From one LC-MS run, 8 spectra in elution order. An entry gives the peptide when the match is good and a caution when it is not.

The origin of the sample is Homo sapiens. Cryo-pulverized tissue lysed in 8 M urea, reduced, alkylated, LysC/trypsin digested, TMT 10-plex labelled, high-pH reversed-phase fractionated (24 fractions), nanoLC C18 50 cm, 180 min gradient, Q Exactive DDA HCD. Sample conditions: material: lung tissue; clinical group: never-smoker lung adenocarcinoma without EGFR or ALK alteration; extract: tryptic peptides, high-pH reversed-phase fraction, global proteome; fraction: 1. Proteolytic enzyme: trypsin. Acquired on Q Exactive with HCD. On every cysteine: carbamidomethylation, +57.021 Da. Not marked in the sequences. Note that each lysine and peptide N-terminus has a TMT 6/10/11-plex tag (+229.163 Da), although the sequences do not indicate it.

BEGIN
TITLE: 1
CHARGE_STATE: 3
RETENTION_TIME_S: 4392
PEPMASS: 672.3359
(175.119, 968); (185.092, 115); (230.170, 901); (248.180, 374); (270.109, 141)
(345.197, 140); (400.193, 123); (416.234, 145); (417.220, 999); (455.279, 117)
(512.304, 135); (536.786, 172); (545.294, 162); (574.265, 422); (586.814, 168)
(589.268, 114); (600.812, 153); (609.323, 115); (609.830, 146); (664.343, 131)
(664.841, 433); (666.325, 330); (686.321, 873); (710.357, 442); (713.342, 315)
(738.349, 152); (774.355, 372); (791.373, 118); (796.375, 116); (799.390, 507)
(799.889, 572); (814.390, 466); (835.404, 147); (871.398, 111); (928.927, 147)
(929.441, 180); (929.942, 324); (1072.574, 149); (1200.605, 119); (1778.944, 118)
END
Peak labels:
| m/z | ion |
|---|---|
| 175.12 | y1 |
| 230.17 | whole tag |
| 270.11 | PGD internal |
| 345.20 | b1 |
| 400.19 | y3-17 |
| 417.22 | y3 |
| 536.79 | b7(2+) |
| 574.27 | b3 |
| 589.27 | y5 |
| 600.81 | b8(2+) |
| 664.84 | b9(2+) |
| 666.33 | prec-17(3+) |
| 686.32 | y6 |
| 713.34 | b4-17 |
| 796.38 | y7-18 |
| 799.39 | b12(2+) |
| 799.89 | b12(2+) M+1 |
| 835.40 | y14(2+) |
| 1200.61 | b8 |
Best hit: DNDRTLQQQPGDQNR at M+1
Posterior probability: 99%
Intensity explained: 64% | Protein: Cytosolic carboxypeptidase 1 (AGTPBP1, Q9UPW5) | Protein positions: 504-518 | Stretches of unproven order: N2-D3, R4-Q7, G11-D12, Q13-N14

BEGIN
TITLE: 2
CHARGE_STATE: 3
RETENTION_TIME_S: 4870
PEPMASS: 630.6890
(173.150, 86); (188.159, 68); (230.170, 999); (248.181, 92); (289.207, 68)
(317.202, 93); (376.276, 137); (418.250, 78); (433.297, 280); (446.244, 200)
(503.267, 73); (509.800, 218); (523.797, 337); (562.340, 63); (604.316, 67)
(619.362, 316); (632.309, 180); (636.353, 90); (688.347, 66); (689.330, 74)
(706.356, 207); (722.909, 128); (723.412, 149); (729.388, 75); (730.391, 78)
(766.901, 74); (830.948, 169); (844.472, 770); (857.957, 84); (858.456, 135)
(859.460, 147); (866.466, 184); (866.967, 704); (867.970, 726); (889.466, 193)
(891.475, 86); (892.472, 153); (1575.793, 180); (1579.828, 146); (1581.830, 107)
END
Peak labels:
| m/z | ion |
|---|---|
| 230.17 | whole tag |
| 289.21 | a1 |
| 317.20 | b1 |
| 376.28 | y1 |
| 418.25 | a2 |
| 433.30 | y2 |
| 446.24 | b2 |
| 503.27 | b3 |
| 523.80 | b6(2+) |
| 562.34 | y3 |
| 604.32 | a4 |
| 619.36 | y4 |
| 632.31 | b4 |
| 636.35 | b8(2+) |
| 689.33 | b5 |
| 722.91 | y10(2+) |
| 723.41 | y10(2+) M+1 |
| 729.39 | b10(2+) |
| 730.39 | y5-17 |
| 844.47 | y6 |
Best hit: SEGEGKPQGEGK
Posterior probability: 99%
Intensity explained: 53% | Stretches of unproven order: P7-Q8

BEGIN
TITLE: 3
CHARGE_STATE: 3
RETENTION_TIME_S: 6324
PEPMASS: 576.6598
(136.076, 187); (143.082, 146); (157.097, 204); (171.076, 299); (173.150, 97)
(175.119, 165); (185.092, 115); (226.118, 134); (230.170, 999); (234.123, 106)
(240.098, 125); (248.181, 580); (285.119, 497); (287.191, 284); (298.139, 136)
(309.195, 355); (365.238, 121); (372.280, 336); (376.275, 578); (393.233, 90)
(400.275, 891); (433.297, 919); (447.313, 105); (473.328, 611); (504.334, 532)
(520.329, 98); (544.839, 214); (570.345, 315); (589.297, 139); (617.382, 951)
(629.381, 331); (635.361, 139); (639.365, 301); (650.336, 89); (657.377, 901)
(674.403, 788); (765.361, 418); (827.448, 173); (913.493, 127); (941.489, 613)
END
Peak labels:
| m/z | ion |
|---|---|
| 143.08 | P[Oxidation]G-28 internal |
| 157.10 | P[Oxidation]A-28 internal |
| 171.08 | P[Oxidation]G internal |
| 185.09 | P[Oxidation]A internal |
| 230.17 | whole tag |
| 285.12 | P[Oxidation]GN internal |
| 287.19 | b1 |
| 309.20 | y4(2+) |
| 372.28 | a2 |
| 376.28 | y1 |
| 400.28 | b2 |
| 433.30 | y2 |
| 504.33 | y3 |
| 570.35 | b4 |
| 617.38 | y4 |
| 629.38 | a5 |
| 639.37 | b5-18 |
| 657.38 | b5 |
| 674.40 | y5 |
| 827.45 | b7 |
| 913.49 | a8 |
| 941.49 | b8 |
Best hit: GLP[Oxidation]GSP[Oxidation]GNIGP[Oxidation]AGK
Posterior probability: 75%
Close rivals: other 25%

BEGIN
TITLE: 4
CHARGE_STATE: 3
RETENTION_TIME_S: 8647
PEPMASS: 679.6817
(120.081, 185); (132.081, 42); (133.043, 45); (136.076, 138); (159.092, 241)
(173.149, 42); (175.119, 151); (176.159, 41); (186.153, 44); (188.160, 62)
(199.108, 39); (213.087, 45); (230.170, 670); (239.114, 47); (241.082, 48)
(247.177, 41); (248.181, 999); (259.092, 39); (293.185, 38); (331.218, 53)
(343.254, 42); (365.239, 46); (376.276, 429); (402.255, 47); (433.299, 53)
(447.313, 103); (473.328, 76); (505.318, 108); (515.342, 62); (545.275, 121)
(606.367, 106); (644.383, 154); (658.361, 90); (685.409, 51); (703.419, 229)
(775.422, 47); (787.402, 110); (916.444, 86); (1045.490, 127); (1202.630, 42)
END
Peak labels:
| m/z | ion |
|---|---|
| 159.09 | imm W |
| 230.17 | whole tag |
| 376.28 | y1 |
| 505.32 | y2 |
| 545.28 | b3 |
| 606.37 | y3 |
| 658.36 | b4 |
| 685.41 | y4-18 |
| 703.42 | y4 |
| 787.40 | b5 |
| 916.44 | b6 |
| 1045.49 | b7 |
Best hit: GEELEEEWTPTEK at M+2
Posterior probability: 99%
Intensity explained: 46% | Protein: Adipocyte enhancer-binding protein 1 (AEBP1, Q8IUX7) | Protein positions: 370-382 | Stretches of unproven order: G1-E3, W8-T9

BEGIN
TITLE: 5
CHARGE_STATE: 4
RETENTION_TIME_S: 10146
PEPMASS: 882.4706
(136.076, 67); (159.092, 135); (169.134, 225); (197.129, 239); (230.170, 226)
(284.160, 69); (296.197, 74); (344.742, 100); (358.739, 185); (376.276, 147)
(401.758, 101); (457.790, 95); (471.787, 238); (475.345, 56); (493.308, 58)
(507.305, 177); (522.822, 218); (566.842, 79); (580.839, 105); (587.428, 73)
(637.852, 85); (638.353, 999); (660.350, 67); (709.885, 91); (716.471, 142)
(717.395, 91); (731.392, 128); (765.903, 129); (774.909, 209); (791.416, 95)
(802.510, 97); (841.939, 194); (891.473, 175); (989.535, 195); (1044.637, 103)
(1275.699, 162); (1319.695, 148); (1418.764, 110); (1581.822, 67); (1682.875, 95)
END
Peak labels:
| m/z | ion |
|---|---|
| 136.08 | imm Y |
| 159.09 | imm W |
| 169.13 | PV-28 internal |
| 197.13 | PV internal |
| 230.17 | whole tag |
| 284.16 | SPV internal |
| 296.20 | PVV internal |
| 358.74 | b2(2+) |
| 376.28 | y1 |
| 401.76 | y5(2+) |
| 471.79 | b4(2+) |
| 475.35 | y2 |
| 507.31 | b5(2+) |
| 522.82 | y7(2+) |
| 580.84 | b6(2+) |
| 587.43 | b1 |
| 638.35 | b7(2+) |
| 660.35 | y9(2+) |
| 709.89 | y10(2+) |
| 716.47 | b2 |
| 731.39 | b8(2+) |
| 765.90 | b9-18(2+) |
| 774.91 | b9(2+) |
| 791.42 | y11(2+) |
| 802.51 | y5 |
| 841.94 | y12(2+) |
| 891.47 | y13(2+) |
| 989.54 | y15(2+) |
| 1044.64 | y7 |
| 1275.70 | b7 |
| 1319.70 | y9 |
| 1418.76 | y10 |
| 1581.82 | y11 |
| 1682.88 | y12 |
Best hit: KEPEAFDWSPVVTYVCDLEGNRVK at M+1
Posterior probability: 99%
Intensity explained: 92% | Protein: Nicotinamide N-methyltransferase (NNMT, P40261) | Protein positions: 100-123 | Stretches of unproven order: P3-E4, P10-V11, C16-D17, L18-E19, G20-R22

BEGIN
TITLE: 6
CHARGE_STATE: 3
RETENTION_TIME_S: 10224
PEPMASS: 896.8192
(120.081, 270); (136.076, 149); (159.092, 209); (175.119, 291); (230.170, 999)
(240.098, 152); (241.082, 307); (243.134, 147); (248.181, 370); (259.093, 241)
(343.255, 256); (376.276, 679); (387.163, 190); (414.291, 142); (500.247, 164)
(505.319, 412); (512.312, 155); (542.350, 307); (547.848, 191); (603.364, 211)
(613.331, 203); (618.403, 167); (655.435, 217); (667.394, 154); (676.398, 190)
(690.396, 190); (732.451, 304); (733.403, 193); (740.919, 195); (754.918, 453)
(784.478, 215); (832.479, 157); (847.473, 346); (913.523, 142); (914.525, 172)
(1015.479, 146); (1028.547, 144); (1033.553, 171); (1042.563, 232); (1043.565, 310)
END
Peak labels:
| m/z | ion |
|---|---|
| 120.08 | imm F |
| 159.09 | imm W |
| 230.17 | whole tag |
| 343.26 | b1 |
| 376.28 | y1 |
| 505.32 | y2 |
| 512.31 | b7(2+) |
| 618.40 | y3 |
| 690.40 | b10(2+) |
| 732.45 | y4 |
| 754.92 | b11(2+) |
| 847.47 | y5 |
| 1033.55 | y6 |
Best hit: LREQLGPVT[Formyl]QEFWDNLEK
Posterior probability: 85%
Close rivals: other 15%
Intensity explained: 45% | Protein: Apolipoprotein A-I (APOA1, P02647) | Protein positions: 84-101 | Stretches of unproven order: R2-P7, V8-Q10

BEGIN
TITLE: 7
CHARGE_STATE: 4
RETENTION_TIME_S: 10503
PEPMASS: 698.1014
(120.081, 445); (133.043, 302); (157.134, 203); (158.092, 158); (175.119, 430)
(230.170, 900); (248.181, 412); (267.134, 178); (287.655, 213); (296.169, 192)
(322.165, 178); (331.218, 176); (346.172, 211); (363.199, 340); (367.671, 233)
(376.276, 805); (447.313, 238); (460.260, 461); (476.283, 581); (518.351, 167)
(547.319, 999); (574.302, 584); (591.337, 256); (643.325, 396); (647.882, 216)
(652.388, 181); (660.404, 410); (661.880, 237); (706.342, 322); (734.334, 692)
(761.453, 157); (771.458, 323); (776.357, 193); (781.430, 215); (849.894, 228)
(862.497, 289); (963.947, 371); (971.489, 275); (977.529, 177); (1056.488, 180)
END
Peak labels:
| m/z | ion |
|---|---|
| 120.08 | imm F |
| 133.04 | imm C(cam) |
| 158.09 | y1-17 |
| 175.12 | y1 |
| 230.17 | whole tag |
| 331.22 | b1 |
| 346.17 | y3-17 |
| 363.20 | y3 |
| 460.26 | b2 |
| 476.28 | y4 |
| 547.32 | y5 |
| 574.30 | b3 |
| 660.40 | y6 |
| 706.34 | a4 |
| 734.33 | b4 |
| 761.45 | y7 |
| 776.36 | b11(2+) |
| 849.89 | b12(2+) |
| 862.50 | y8 |
| 963.95 | b14(2+) |
| 971.49 | y17(2+) |
| 977.53 | y9 |
| 1056.49 | b16-17(2+) |
Best hit: TENCLSSCVDRFIDTTLAITSR at M+1
Posterior probability: 99%
Intensity explained: 66% | Protein: Mitochondrial import inner membrane translocase subunit Tim8 B (TIMM8B, Q9Y5J9) | Protein positions: 52-73 | Stretches of unproven order: S6-R11, T20-S21

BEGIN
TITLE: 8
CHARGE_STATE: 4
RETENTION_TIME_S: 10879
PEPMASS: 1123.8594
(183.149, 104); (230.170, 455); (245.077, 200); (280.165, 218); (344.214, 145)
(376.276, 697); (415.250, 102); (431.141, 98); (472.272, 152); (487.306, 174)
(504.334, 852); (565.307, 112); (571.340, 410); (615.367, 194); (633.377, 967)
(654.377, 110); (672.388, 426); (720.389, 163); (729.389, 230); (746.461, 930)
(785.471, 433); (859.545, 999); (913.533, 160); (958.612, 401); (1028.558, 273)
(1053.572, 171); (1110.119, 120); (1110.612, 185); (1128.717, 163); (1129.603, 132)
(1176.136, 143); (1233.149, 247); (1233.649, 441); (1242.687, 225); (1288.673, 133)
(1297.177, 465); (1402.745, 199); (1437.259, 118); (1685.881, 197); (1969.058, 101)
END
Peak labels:
| m/z | ion |
|---|---|
| 230.17 | whole tag |
| 245.08 | DE internal |
| 344.21 | b1 |
| 376.28 | y1 |
| 415.25 | b2 |
| 431.14 | DEEG internal |
| 472.27 | b3 |
| 487.31 | y2-17 |
| 504.33 | y2 |
| 571.34 | b4 |
| 615.37 | y3-18 |
| 633.38 | y3 |
| 654.38 | b5-18 |
| 672.39 | b5 |
| 746.46 | y4 |
| 785.47 | b6 |
| 859.55 | y5 |
| 913.53 | b7 |
| 958.61 | y6 |
| 1028.56 | b8 |
| 1053.57 | b18(2+) |
| 1110.12 | b19(2+) |
| 1110.61 | b19(2+) M+1 |
| 1128.72 | y8 |
| 1129.60 | b9 |
| 1233.15 | b21(2+) |
| 1233.65 | b21(2+) M+1 |
| 1242.69 | b10 |
| 1288.67 | b22-17(2+) |
| 1297.18 | b22(2+) |
| 1437.26 | b25-17(2+) |
| 1685.88 | b14 |
Best hit: NAGVTIQDTLNTLDGLLHLMDQPLSVDEEGLVLLEQK at M+2
Posterior probability: 99%
Intensity explained: 89% | Protein: Laminin subunit gamma-2 (LAMC2, Q13753) | Protein positions: 1090-1126 | Stretches of unproven order: N11-D14, G15-H18, M20-D21, P23-E29, G30-L31